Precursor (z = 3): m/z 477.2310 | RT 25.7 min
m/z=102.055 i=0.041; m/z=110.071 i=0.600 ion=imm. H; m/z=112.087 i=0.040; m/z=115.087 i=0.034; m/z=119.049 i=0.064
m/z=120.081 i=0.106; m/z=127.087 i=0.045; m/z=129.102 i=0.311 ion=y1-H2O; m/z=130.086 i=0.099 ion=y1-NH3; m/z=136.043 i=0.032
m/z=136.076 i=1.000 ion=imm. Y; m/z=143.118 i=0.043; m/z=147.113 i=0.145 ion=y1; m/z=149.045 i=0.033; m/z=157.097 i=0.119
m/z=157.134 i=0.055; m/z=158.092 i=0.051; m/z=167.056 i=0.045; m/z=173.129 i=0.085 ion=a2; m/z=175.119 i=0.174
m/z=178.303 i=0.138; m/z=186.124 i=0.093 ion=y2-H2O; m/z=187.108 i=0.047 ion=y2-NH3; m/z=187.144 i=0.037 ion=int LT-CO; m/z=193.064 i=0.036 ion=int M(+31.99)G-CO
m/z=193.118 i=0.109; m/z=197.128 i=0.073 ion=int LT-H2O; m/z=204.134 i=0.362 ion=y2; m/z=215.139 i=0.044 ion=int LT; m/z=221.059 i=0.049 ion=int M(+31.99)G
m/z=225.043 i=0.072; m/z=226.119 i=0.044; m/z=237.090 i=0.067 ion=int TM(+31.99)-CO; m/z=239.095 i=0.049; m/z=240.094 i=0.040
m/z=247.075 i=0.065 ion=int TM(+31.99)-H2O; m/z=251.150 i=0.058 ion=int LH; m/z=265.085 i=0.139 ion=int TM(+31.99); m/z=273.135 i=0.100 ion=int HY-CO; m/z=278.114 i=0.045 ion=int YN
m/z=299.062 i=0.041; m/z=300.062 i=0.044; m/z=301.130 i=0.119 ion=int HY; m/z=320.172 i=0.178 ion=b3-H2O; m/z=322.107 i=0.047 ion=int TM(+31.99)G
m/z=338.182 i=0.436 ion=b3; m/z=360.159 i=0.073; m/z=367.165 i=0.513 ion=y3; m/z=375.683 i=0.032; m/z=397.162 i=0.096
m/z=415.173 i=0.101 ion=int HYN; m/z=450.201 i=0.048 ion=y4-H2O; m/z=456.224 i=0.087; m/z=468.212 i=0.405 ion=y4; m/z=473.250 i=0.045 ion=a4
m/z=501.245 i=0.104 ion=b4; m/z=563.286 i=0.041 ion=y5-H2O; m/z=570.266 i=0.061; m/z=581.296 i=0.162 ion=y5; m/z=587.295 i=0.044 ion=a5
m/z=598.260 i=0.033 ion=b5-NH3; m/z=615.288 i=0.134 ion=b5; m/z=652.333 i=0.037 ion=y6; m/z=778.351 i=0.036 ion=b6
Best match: SLHYNYALTM(+31.99)GK (0.90)
Mods: dioxidation on M10; Formula: C63H96N16O20S; Intensity explained: 77%; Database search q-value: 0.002; Stretches of unproven order: S1-H3

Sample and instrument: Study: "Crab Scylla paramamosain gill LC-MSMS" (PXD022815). The sample comes from Scylla paramamosain. Digested with trypsin. The fragmentation method was HCD, and the measurements were made on Orbitrap Fusion Lumos.